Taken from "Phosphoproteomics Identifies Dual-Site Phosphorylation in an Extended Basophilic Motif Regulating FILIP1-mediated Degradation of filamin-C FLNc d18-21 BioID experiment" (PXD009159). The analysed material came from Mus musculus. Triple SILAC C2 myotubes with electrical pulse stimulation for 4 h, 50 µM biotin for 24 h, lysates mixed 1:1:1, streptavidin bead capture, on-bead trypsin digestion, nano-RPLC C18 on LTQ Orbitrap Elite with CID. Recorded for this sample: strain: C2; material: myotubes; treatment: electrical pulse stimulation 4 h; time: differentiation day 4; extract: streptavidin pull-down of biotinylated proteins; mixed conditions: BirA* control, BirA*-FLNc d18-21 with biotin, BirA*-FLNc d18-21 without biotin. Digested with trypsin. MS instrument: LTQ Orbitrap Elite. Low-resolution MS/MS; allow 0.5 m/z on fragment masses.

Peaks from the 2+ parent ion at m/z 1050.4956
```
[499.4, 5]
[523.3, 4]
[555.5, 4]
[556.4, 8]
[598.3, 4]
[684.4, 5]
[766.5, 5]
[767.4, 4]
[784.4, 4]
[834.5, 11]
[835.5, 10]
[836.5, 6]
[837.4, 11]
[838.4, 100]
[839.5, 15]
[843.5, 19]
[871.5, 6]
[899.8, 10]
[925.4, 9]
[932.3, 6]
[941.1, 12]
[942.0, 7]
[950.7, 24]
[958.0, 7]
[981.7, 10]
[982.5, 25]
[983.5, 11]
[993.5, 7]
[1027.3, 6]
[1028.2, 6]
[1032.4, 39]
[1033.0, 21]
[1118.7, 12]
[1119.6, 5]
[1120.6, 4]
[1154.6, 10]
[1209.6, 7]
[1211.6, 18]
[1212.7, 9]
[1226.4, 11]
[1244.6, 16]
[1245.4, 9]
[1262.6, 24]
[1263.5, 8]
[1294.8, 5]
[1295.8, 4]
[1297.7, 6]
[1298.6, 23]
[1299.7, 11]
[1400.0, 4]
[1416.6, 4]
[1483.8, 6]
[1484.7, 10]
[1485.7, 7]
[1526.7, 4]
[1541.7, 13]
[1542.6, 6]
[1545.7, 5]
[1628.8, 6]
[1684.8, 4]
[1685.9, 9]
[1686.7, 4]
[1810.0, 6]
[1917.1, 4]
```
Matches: {"LSTLGSGGESGGDGSPGGAGATAAR(+10)": 0.99}
Modifications: a heavy SILAC label on R25; Monoisotopic mass: 2098.9755 Da; Error: +0.6 ppm; From protein: Membrane-associated progesterone receptor component 2 (Pgrmc2, Q80UU9); Organism: Mus musculus; Measured neutral mass: 2098.977 Da
Assigned peaks: y5 = 499.4, y6 = 556.4, y8 = 684.4, y10 = 838.4, y11 = 925.4, y12 = 982.5, y14 = 1154.6, y15 = 1211.6, y16 = 1298.6, y18 = 1484.7, y19 = 1541.7, y20 = 1628.8, y21 = 1685.9, y21²⁺ = 843.5, y22²⁺ = 899.8, y23²⁺ = 950.7, b13 = 1118.7, b15 = 1262.6, b17 = 1416.6, y21-H2O²⁺ = 834.5, b7-H2O = 598.3, b9-H2O = 784.4, b10-H2O = 871.5, b15-H2O = 1244.6, b19-H2O = 1526.7, y10 M+1 = 839.5, y12 M+1 = 983.5, b13 M+1 = 1119.6, y15 M+1 = 1212.7, b15-H2O M+1 = 1245.4, b15 M+1 = 1263.5, y16 M+1 = 1299.7, y18 M+1 = 1485.7, y19 M+1 = 1542.6, y21 M+1 = 1686.7